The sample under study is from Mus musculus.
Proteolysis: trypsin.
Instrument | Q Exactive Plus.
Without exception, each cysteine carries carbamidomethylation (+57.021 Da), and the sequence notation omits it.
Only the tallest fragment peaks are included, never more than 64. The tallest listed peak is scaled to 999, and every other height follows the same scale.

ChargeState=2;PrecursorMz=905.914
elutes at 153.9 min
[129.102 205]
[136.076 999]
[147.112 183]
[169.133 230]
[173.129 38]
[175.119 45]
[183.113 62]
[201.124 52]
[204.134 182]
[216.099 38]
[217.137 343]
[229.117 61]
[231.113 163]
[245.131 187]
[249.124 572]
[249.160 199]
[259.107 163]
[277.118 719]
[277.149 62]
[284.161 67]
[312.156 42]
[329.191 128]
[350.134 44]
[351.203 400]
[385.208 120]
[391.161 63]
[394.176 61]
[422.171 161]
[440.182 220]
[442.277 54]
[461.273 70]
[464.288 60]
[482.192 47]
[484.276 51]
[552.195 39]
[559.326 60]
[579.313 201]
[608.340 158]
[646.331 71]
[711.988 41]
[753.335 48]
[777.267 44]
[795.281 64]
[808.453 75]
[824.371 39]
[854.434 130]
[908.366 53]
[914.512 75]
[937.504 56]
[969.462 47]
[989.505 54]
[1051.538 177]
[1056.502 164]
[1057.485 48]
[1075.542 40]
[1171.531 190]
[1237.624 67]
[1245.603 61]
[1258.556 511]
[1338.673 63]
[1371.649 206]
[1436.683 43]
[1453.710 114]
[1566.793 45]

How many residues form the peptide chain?
The peptide has 15 residues.

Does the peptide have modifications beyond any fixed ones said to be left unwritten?
No modification to report.

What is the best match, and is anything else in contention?
#1 EFYLSDSDFQDIFGK (secure)

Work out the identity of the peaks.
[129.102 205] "y_1-H2O"
[136.076 999] "immonium Y"
[147.112 183] "y_1"
[169.133 230] "?"
[173.129 38] "int. LS-CO"
[175.119 45] "?"
[183.113 62] "int. LS-H2O"
[201.124 52] "int. LS"
[204.134 182] "y_2"
[216.099 38] "?"
[217.137 343] "?"
[229.117 61] "int. DI"
[231.113 163] "?"
[245.131 187] "?"
[249.124 572] "a_2"
[249.160 199] "?"
[259.107 163] "b_2-H2O"
[277.118 719] "b_2"
[277.149 62] "?"
[284.161 67] "?"
[312.156 42] "?"
[329.191 128] "?"
[350.134 44] "int. SDF"
[351.203 400] "y_3"
[385.208 120] "?"
[391.161 63] "int. DFQ"
[394.176 61] "?"
[422.171 161] "b_3-H2O"
[440.182 220] "b_3"
[442.277 54] "?"
[461.273 70] "?"
[464.288 60] "y_4"
[482.192 47] "?"
[484.276 51] "?"
[552.195 39] "?"
[559.326 60] "?"
[579.313 201] "y_5"
[608.340 158] "?"
[646.331 71] "?"
[711.988 41] "?"
[753.335 48] "?"
[777.267 44] "?"
[795.281 64] "?"
[808.453 75] "?"
[824.371 39] "?"
[854.434 130] "y_7"
[908.366 53] "?"
[914.512 75] "?"
[937.504 56] "?"
[969.462 47] "y_8"
[989.505 54] "?"
[1051.538 177] "?"
[1056.502 164] "y_9"
[1057.485 48] "?"
[1075.542 40] "?"
[1171.531 190] "y_10"
[1237.624 67] "?"
[1245.603 61] "?"
[1258.556 511] "y_11"
[1338.673 63] "?"
[1371.649 206] "y_12"
[1436.683 43] "?"
[1453.710 114] "?"
[1566.793 45] "?"

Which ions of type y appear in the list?
y1, y2, y3, y4, y5, y7, y8, y9, y10, y11 and y12.